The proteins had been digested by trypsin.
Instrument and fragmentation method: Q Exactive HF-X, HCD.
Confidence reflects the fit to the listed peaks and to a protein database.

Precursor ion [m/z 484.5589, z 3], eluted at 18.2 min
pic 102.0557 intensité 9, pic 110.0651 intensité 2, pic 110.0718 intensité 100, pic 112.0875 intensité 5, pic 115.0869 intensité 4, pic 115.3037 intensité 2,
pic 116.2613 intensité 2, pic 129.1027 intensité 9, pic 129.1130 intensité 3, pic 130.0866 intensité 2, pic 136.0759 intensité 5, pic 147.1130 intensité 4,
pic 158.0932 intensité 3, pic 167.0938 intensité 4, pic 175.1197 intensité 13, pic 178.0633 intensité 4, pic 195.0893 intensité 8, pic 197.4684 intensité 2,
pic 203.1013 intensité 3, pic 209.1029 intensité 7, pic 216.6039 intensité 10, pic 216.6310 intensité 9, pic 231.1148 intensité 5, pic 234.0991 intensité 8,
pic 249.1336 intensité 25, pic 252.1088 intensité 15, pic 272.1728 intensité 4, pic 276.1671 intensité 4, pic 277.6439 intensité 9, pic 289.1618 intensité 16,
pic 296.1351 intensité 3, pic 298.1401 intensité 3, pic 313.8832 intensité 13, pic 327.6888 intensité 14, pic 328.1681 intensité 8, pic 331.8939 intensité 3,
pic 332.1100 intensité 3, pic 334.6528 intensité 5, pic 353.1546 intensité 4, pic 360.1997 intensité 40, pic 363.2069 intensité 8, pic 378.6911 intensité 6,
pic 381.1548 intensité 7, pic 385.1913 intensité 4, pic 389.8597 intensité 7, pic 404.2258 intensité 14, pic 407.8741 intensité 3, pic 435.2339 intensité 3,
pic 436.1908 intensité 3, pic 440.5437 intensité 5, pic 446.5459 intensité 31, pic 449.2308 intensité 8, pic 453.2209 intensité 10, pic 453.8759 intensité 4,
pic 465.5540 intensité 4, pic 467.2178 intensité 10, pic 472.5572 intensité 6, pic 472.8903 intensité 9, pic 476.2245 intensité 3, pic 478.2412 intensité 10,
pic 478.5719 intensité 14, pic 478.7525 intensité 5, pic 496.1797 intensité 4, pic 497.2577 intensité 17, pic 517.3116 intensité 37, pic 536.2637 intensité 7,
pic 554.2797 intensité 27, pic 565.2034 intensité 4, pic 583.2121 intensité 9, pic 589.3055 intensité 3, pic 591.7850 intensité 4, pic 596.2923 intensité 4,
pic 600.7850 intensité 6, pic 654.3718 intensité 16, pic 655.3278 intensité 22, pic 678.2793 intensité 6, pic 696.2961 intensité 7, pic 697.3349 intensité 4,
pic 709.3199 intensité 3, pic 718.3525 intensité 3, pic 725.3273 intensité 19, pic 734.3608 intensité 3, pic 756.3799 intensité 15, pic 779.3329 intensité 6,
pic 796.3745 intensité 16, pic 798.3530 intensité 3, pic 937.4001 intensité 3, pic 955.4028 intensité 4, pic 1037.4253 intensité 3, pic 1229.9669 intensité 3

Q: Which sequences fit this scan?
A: GGHEDSLTTGHAGGR
Confidence in the match: 99%

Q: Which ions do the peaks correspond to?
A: 110.0718: immonium H, 360.1997: y4, 446.5459: y13 3+, 554.2797: y6, 249.1336: y5 2+, 655.3278: y7, 497.2577: y5, 289.1618: y3, 252.1088: b3, 756.3799: y8, 175.1197: y1, 583.2121: b6, 102.0557: immonium E, 277.6439: y6 2+, 234.0991: b3-H2O, 328.1681: y7 2+, 195.0893: internal-GH, 536.2637: y11 2+, 209.1029: internal-HA, 381.1548: b4, 696.2961: b7, 378.6911: y8 2+, 678.2793: b7-H2O, 779.3329: b8-H2O, 600.7850: y12 2+, 478.7525: y10 2+, 112.0875: immonium R-NH3, 496.1797: b5, 465.5540: y14 3+, 591.7850: y12-H2O 2+, 565.2034: b6-H2O, 167.0938: internal-GH-CO, 353.1546: a4, 332.1100: internal-EDS, 937.4001: b10-H2O, 296.1351: internal-TGH, 435.2339: y9 2+, 158.0932: y1-NH3, 129.1130: immonium R, 203.1013: internal-TT
Looks chimeric with: NNRPNEAHLQTR (3+, m/z 483.92): 276.1671: y2, 404.2258: y3, 517.3116: y4, 596.2923: b5, 654.3718: y5, 796.3745: b7